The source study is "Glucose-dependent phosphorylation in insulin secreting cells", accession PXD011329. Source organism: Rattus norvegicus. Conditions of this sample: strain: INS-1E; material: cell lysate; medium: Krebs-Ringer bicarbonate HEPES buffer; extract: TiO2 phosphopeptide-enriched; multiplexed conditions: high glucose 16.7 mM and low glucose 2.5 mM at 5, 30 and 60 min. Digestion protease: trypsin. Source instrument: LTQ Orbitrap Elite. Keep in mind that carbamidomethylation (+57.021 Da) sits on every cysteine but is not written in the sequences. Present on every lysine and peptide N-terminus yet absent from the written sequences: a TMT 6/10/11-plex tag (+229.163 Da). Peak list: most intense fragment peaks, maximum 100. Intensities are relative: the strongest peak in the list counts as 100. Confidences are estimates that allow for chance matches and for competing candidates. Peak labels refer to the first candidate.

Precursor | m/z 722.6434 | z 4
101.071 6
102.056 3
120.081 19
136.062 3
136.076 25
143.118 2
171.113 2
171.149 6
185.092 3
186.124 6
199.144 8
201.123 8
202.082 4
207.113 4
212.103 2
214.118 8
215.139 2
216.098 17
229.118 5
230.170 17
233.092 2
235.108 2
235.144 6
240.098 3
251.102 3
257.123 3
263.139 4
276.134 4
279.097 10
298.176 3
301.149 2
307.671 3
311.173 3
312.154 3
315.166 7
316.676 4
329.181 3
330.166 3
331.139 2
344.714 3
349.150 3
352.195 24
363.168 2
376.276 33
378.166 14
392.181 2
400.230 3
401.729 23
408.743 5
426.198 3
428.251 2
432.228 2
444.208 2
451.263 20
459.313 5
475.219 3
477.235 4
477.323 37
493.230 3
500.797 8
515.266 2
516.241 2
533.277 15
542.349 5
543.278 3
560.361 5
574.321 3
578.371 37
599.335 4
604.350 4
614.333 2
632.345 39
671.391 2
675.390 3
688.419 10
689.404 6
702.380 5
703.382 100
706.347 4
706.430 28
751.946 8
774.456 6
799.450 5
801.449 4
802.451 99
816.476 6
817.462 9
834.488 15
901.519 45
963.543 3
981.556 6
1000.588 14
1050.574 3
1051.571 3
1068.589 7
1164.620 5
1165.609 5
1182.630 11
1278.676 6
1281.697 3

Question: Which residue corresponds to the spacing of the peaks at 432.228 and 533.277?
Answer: The step is 101.049; threonine (T) has residue mass 101.048 and matches it.

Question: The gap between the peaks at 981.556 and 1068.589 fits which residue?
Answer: Measured gap 87.033 versus residue mass 87.032: a match to serine (S).

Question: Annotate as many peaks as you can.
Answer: immonium Q = 101.071, immonium F = 120.081, immonium Y = 136.076, int. VA-CO = 143.118, int. VA = 171.113, int. VV-CO = 171.149, int. NV-CO = 186.124, int. VV = 199.144, int. TV = 201.123, int. NS = 202.082, int. SF-CO = 207.113, int. NV = 214.118, int. IT = 215.139, int. TN = 216.098, int. DI = 229.118, tag ion = 230.170, int. SF = 235.108, int. VY-CO = 235.144, int. YD-CO = 251.102, int. QQ = 257.123, int. VY = 263.139, int. FQ = 276.134, int. YD = 279.097, int. VNS = 301.149, int. ITN-H2O = 311.173, int. DIT-H2O = 312.154, int. TNV = 315.166, int. ITN = 329.181, int. DIT = 330.166, int. NSF-H2O = 331.139, y4-H2O 2+ = 344.714, int. NSF = 349.150, int. SFQ = 363.168, y1 = 376.276, int. VYD = 378.166, int. YDI = 392.181, y5-H2O 2+ = 408.743, int. ITNV = 428.251, b2 = 432.228, int. DITN = 444.208, y2-H2O = 459.313, int. VVYD = 477.235, y2 = 477.323, int. YDIT = 493.230, b3-H2O = 515.266, b3 = 533.277, y3-H2O = 560.361, y3 = 578.371, a4 = 604.350, b4-H2O = 614.333, b4 = 632.345, a5 = 675.390, y4-H2O = 688.419, y4-NH3 = 689.404, b5 = 703.382, y4 = 706.430, a6 = 774.456, b6 = 802.451, y5-H2O = 816.476, y5-NH3 = 817.462, y5 = 834.488, b7 = 901.519, y6-H2O = 963.543, y6 = 981.556, b8 = 1000.588, y7-H2O = 1050.574, y7-NH3 = 1051.571, y7 = 1068.589, y8-H2O = 1164.620, y8-NH3 = 1165.609, y8 = 1182.630, b10 = 1278.676, y9 = 1281.697

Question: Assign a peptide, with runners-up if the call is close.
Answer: DSTVAVVVYDITNVNSFQQTTK, confident

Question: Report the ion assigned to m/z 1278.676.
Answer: The m/z 1278.676 peak is b10, meaning the first 10 residues (DSTVAVVVYD), charge 1+.

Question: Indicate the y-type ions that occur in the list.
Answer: y1, y2, y3, y4, y5, y6, y7, y8 and y9.

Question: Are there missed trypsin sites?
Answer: Missed sites: 0.

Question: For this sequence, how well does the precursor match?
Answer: Theory gives m/z 722.6418; the error is then +2.2 ppm.